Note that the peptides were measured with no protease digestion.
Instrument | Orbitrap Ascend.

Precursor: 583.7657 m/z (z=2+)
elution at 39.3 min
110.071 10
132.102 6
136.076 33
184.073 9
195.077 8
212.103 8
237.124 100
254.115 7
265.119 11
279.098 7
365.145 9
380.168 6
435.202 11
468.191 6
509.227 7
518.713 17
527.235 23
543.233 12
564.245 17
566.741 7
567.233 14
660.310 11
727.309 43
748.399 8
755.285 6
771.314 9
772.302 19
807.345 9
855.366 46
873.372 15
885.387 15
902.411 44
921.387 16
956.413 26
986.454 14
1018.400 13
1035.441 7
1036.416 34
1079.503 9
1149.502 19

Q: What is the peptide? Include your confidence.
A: TYNQHYNNL (high, 99%)

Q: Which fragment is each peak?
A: y1 132.102 | y5 660.310 | y7 902.411 | b2 265.119 | b6 807.345 | b7 921.387 | y7-17 885.387 | b8-17 1018.400 | a2 237.124 | int(NQH) 380.168 | int(YNQH) 543.233 | imm H 110.071 | imm Y 136.076

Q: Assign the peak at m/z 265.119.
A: For m/z 265.119, the assignment is b2: the first 2 residues (TY), charge 1+.

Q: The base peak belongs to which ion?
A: Identity of m/z 237.124: a2 - the first 2 residues (TY), charge 1+, minus CO.

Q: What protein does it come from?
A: Stimulator of interferon genes protein (STING1, Q86WV6), residues 181 to 189.